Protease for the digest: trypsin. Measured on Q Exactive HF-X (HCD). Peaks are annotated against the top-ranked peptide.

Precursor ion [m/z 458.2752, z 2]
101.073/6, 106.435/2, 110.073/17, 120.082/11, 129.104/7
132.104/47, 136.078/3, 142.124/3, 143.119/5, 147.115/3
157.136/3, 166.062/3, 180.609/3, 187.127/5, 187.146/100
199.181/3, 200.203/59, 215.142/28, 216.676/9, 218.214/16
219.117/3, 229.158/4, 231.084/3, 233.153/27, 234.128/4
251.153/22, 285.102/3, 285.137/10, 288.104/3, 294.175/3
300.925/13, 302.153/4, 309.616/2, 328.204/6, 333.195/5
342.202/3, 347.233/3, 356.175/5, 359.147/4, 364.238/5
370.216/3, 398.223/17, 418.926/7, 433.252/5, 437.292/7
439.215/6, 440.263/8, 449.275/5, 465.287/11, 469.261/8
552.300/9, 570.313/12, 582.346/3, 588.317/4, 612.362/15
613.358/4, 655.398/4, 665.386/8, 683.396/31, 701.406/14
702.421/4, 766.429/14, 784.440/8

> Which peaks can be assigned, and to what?
- a2, 187.146
- y1, 132.104
- b6, 683.396
- b2, 215.142
- y2, 233.153
- internal LH, 251.153
- H immonium, 110.073
- internal LHF, 398.223
- b5, 612.362
- y6, 701.406
- b7-H2O, 766.429
- y5-H2O, 570.313
- F immonium, 120.082
- b4, 465.287
- internal HF, 285.137
- b6-H2O, 665.386
- internal LHFA, 469.261
- b7, 784.440
- a4, 437.292
- internal HFA, 356.175
- internal LLH, 364.238
- y4-H2O, 433.252
- b6-H2O++, 333.195
- a6, 655.398
- y5, 588.317
- b6++, 342.202
- internal FA, 219.117

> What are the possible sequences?
TLLHFATL
Match confidence: 99%
Other possibilities: none close

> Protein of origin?
Glyceraldehyde-3-phosphate dehydrogenase (gap, A0AB35FY40, Leuconostoc gelidum), residues 331 to 338 (shared; other genes: 1).

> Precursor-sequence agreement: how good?
Calculation gives m/z 458.2686, hence an error of +14.5 ppm.

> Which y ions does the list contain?
y1, y2, y5 and y6.